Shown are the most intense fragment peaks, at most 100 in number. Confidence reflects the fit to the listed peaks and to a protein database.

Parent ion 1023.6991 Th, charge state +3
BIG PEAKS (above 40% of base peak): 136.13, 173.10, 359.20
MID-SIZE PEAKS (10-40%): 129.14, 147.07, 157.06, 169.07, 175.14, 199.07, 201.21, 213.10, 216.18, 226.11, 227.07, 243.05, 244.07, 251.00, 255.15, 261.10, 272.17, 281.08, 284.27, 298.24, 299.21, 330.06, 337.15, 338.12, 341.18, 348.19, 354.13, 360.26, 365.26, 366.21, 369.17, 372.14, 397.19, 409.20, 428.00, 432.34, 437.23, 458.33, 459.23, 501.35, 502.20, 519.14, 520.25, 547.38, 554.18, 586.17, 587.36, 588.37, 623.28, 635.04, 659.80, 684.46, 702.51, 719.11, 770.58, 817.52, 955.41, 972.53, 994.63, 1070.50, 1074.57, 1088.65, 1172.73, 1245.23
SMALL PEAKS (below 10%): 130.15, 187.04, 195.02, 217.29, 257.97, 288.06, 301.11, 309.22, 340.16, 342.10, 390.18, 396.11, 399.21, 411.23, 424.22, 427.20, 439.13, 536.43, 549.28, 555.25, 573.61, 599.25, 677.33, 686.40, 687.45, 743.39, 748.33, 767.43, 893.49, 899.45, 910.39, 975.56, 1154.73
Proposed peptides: none found

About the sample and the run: This one is from Mus musculus. Mass spectrometer: Orbitrap Fusion Lumos. Fragment m/z values are accurate only to about 0.5.